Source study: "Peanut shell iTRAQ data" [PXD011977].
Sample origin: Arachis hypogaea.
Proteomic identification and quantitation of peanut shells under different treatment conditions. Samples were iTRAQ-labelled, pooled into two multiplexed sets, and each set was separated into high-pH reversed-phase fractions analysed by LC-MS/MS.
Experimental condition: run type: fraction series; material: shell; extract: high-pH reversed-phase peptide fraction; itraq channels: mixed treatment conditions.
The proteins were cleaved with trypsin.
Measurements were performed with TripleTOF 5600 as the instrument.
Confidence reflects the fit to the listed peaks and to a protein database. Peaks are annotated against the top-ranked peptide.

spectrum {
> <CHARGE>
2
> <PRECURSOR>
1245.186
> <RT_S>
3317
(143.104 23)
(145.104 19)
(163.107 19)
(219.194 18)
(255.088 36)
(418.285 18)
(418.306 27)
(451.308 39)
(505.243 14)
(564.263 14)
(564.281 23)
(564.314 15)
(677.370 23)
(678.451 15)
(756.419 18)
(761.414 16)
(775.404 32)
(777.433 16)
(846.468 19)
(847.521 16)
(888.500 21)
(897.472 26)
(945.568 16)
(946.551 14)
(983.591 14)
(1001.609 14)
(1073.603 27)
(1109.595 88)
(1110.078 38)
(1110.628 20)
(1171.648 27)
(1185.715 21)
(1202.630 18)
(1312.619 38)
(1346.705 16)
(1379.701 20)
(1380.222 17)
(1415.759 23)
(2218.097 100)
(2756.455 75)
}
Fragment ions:
- 677.370: b4
- 946.551: b7
- 1171.648: y11
- 1415.759: y13
Possible sequences:
- [iTRAQ8plex]-SGDLVAVQMILTSNPLAVNSR, probability 0.60
Neutral mass: 2488.357 Da